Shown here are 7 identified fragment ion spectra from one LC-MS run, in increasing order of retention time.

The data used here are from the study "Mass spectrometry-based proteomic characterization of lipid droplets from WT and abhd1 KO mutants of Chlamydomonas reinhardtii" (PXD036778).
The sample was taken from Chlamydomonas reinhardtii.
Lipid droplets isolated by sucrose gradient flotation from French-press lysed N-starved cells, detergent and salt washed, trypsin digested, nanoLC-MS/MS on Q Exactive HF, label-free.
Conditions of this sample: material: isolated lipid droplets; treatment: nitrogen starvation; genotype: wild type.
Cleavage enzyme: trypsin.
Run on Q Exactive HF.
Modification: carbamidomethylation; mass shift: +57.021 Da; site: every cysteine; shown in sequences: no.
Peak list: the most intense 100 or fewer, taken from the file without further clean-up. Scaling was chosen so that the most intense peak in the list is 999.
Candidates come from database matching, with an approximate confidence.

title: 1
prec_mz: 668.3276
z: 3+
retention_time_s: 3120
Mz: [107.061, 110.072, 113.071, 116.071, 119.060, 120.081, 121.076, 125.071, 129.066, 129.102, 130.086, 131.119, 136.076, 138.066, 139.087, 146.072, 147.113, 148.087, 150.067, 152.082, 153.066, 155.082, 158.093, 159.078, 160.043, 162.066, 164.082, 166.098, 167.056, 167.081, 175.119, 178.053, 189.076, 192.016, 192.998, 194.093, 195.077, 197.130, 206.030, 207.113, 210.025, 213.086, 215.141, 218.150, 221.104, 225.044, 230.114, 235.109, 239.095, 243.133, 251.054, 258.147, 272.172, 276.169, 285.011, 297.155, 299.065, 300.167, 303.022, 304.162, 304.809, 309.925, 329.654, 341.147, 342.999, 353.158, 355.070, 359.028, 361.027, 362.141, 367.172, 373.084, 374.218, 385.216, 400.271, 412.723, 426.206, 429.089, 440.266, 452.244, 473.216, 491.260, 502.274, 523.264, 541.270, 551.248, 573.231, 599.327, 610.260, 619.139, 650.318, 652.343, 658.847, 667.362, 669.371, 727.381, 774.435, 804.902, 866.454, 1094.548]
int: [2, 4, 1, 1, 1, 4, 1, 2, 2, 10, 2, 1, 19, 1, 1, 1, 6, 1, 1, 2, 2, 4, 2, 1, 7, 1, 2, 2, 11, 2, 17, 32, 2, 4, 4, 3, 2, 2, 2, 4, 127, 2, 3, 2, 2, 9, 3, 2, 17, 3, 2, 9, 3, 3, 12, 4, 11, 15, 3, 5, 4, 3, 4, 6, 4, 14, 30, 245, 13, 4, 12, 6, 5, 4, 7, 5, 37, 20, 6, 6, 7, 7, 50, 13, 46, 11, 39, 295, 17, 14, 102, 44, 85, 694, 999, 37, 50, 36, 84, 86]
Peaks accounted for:
175.119 y1
374.218 y4
502.274 y6
599.327 y7
300.167 y7(2+)
440.266 b4
866.454 b10
1094.548 b12
158.093 y1-17
297.155 internal-PGAA
136.076 Imm-Y
Putative peptide: SRPVGPSGGALDM(+15.99)YPGAAAGR
Posterior probability: 90%

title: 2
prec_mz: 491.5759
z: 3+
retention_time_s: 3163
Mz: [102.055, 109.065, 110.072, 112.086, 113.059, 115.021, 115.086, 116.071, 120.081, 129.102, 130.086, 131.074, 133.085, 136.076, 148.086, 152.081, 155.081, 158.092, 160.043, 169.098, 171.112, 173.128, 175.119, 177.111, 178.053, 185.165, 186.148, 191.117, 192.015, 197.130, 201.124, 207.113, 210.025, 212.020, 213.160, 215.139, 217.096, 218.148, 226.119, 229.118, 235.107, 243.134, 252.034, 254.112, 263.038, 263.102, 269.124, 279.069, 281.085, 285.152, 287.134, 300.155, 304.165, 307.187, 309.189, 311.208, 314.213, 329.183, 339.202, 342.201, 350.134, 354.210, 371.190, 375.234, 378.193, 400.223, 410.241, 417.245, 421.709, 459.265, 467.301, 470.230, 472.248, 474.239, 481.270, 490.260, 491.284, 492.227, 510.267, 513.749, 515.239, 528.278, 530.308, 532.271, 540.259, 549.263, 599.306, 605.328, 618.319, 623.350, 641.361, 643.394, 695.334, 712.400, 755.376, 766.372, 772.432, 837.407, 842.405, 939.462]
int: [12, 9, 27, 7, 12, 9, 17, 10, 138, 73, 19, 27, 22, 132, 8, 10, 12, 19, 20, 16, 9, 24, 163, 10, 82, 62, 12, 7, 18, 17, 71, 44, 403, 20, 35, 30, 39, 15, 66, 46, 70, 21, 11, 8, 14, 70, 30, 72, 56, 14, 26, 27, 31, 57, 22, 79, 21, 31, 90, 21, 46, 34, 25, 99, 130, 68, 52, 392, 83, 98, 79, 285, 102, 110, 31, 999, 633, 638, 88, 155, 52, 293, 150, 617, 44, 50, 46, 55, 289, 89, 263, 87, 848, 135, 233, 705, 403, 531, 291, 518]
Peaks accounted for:
175.119 y1
375.234 y3
618.319 y5
755.376 y6
378.193 y6(2+)
842.405 y7
421.709 y7(2+)
939.462 y8
470.230 y8(2+)
513.749 y9(2+)
549.263 y10(2+)
263.102 b2
158.092 y1-17
472.248 y4-18
540.259 y10-18(2+)
235.107 a2
300.155 internal-DIA
110.072 Imm-H
112.086 Imm-R-17
120.081 Imm-F
Putative peptide: FDIASPSHQDSLR
Posterior probability: 99%

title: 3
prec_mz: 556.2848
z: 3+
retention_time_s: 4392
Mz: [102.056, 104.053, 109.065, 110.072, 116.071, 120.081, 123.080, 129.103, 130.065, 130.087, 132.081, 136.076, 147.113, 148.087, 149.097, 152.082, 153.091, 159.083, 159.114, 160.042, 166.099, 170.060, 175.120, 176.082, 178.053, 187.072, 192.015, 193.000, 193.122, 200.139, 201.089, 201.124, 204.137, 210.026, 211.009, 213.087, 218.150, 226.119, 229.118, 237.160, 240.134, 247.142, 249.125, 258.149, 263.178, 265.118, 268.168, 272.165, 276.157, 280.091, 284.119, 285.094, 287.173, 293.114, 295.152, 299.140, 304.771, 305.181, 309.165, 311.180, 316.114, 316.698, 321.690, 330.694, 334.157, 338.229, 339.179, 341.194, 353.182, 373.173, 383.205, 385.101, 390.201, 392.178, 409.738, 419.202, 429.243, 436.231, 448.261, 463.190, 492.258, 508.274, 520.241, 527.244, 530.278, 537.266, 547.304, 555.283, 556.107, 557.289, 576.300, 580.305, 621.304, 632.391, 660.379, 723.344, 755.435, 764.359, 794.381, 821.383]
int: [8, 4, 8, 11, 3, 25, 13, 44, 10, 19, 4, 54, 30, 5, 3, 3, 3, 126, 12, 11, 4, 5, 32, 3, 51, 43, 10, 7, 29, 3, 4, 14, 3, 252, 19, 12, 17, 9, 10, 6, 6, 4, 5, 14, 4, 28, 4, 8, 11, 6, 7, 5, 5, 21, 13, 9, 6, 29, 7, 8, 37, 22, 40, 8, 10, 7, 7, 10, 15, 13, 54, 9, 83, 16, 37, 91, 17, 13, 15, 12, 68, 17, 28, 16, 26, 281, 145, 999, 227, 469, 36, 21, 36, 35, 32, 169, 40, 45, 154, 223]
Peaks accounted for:
147.113 y1
218.150 y2
305.181 y3
576.300 y6
764.359 y8
821.383 y9
419.202 b3
547.304 b4
660.379 b5
330.694 b5(2+)
129.103 y1-18
130.087 y1-17
200.139 y2-18
201.124 y2-17
287.173 y3-18
429.243 y5-18
530.278 b4-17
321.690 b5-18(2+)
537.266 b9-18(2+)
632.391 a5
102.056 Imm-E
104.053 Imm-M
120.081 Imm-F
Putative peptide: RFDKLWGGMEAASAK
Posterior probability: 99%

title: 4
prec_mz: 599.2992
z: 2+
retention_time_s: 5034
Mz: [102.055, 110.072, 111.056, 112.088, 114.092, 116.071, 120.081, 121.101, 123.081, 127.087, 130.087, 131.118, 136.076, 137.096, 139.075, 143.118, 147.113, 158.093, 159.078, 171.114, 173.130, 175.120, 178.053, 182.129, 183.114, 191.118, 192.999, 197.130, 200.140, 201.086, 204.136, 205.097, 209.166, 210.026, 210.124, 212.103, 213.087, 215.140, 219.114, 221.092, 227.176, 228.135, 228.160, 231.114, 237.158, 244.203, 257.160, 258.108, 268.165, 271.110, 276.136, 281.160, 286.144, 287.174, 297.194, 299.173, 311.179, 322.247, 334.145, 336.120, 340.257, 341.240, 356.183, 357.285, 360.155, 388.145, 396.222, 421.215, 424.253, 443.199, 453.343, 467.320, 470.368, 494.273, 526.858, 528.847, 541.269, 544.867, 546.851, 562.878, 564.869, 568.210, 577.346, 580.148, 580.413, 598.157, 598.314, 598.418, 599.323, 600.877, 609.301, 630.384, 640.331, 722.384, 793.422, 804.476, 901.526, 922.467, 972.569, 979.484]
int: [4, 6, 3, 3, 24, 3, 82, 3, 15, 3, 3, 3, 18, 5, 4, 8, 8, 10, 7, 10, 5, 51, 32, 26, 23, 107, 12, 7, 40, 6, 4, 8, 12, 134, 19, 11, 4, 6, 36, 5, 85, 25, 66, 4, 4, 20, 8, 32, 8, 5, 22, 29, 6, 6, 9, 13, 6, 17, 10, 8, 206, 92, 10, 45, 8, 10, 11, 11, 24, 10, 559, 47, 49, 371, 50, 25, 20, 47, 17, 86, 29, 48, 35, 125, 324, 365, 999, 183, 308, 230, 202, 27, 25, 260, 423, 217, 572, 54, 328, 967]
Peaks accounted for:
175.120 y1
494.273 y4
609.301 y5
722.384 y6
793.422 y7
922.467 y8
979.484 y9
219.114 b2
276.136 b3
158.093 y1-17
257.160 y2-17
191.118 a2
201.086 internal-EA
205.097 internal-FG
221.092 internal-GY
258.108 internal-GEA
336.120 internal-DGY
102.055 Imm-E
112.088 Imm-R-17
120.081 Imm-F
136.076 Imm-Y
Putative peptide: AFGEALDGYVR
Posterior probability: 99%

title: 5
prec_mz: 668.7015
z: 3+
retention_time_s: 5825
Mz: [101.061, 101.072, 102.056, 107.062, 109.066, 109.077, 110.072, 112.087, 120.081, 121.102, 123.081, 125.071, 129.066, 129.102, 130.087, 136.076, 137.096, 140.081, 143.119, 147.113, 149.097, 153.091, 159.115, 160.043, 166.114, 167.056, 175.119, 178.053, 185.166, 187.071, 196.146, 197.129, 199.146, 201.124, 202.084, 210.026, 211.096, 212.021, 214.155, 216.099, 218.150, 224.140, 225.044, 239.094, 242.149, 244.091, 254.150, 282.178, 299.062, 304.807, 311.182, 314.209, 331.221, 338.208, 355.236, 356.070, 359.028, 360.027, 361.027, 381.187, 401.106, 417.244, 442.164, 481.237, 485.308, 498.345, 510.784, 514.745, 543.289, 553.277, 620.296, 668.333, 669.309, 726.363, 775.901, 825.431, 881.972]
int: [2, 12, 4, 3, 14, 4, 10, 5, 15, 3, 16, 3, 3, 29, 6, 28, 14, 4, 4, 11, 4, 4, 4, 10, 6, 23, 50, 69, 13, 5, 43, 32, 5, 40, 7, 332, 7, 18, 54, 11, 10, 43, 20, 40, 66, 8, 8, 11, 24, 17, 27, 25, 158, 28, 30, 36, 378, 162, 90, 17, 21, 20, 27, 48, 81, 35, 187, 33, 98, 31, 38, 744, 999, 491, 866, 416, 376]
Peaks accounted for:
175.119 y1
331.221 y2
166.114 y2(2+)
510.784 y8(2+)
726.363 y12(2+)
775.901 y13(2+)
825.431 y14(2+)
881.972 y15(2+)
242.149 b2
355.236 b3
224.140 b2-18
338.208 b3-17
101.072 a1
214.155 a2
199.146 internal-VV
201.124 internal-VT
216.099 internal-TN
244.091 internal-DQ
112.087 Imm-R-17
136.076 Imm-Y
Putative peptide: QLLVVTNTDQVYALDRR
Posterior probability: 90%

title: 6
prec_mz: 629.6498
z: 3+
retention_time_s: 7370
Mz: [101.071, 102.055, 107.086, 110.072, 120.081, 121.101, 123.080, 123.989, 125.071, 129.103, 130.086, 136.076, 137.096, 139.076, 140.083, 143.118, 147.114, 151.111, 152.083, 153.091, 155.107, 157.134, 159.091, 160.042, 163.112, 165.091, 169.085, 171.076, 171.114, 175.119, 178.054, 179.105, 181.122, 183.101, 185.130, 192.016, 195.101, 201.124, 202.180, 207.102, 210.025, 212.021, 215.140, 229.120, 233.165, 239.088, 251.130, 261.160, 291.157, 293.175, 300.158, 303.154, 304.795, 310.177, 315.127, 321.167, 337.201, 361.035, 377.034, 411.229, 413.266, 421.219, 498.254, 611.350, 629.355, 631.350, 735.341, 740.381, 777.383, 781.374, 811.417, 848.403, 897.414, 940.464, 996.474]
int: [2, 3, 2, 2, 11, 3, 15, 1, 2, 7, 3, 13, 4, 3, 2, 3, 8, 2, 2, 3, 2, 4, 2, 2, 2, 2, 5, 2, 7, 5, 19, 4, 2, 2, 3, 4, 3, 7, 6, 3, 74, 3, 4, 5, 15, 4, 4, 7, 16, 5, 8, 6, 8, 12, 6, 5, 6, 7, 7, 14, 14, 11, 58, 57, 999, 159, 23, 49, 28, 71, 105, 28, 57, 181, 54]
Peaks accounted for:
147.114 y1
310.177 y2
411.229 y3
498.254 y4
740.381 y6
811.417 y7
940.464 y8
201.124 b2
777.383 b7
848.403 b8
129.103 y1-18
130.086 y1-17
300.158 internal-AVE
101.071 Imm-Q
102.055 Imm-E
136.076 Imm-Y
Putative peptide: LSQGEYVAVEALESTYK
Posterior probability: 98%

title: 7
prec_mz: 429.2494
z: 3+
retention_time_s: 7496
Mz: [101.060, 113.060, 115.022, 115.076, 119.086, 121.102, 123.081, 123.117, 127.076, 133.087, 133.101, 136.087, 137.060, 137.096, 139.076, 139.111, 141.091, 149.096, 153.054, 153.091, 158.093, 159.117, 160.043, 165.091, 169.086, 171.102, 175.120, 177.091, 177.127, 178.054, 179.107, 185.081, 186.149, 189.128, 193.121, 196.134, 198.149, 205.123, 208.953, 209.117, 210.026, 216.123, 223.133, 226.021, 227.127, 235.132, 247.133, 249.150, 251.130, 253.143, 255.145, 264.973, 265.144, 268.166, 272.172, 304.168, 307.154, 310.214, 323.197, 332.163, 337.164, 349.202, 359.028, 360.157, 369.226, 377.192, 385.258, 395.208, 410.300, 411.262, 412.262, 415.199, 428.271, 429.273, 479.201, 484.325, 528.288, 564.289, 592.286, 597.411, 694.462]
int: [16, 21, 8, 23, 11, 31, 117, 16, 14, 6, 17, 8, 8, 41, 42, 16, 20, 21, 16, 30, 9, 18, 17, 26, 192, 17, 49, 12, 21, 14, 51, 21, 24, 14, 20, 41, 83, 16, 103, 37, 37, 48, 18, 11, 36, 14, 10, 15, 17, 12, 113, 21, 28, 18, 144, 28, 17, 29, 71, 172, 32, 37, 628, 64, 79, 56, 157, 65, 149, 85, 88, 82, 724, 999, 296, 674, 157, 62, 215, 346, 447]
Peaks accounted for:
175.120 y1
272.172 y2
385.258 y3
484.325 y4
597.411 y5
694.462 y6
332.163 b3
479.201 b4
592.286 b5
158.093 y1-17
255.145 y2-17
268.166 b3-64
415.199 b4-64
528.288 b5-64
304.168 a3
564.289 a5
310.214 internal-PLV
Putative peptide: M(+15.99)AIM(+15.99)LPLVIPR
Posterior probability: 99%